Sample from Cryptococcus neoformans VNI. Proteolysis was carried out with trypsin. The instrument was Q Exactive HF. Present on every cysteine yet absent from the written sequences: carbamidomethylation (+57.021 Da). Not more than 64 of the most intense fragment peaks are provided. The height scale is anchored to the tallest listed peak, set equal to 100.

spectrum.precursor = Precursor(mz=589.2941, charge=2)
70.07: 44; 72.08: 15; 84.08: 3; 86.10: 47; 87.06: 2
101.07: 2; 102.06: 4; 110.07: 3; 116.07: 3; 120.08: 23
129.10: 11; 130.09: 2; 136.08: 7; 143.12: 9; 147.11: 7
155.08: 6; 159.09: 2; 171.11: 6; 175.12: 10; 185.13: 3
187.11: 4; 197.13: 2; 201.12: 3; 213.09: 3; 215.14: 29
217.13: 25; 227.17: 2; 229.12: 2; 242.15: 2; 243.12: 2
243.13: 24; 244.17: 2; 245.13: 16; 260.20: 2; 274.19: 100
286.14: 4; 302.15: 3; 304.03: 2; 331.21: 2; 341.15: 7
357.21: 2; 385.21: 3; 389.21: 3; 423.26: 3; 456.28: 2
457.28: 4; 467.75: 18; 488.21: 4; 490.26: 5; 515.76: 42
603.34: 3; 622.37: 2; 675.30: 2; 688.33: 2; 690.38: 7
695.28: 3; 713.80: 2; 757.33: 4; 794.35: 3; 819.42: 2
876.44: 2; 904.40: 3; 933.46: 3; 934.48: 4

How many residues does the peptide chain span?
Peptide length = 11 residues.

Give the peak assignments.
70.07 = immonium P | 72.08 = immonium V | 86.10 = immonium L/I | 102.06 = immonium E | 120.08 = immonium F | 155.08 = PG internal | 175.12 = y1 | 197.13 = LT-H2O internal | 201.12 = SL internal | 215.14 = LT internal | 217.13 = a2 | 245.13 = b2 | 274.19 = y2 | 302.15 = b3 | 341.15 = PGGE internal | 389.21 = y3 | 488.21 = b5 | 490.26 = y4 | 515.76 = y10++ | 603.34 = y5 | 688.33 = b7 | 690.38 = y6 | 819.42 = y7 | 876.44 = y8 | 904.40 = b9 | 933.46 = y9

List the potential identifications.
FPGGESLTDVR 99%

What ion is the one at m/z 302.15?
m/z 302.15 corresponds to b3, i.e. the first 3 residues (FPG), charge 1+.

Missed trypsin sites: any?
None present.

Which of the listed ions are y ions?
y1, y2, y3, y4, y5, y6, y7, y8, y9 and y10.

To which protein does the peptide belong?
Phosphoglycerate mutase (CNAG_07547, J9VHZ8), residues 130 to 140.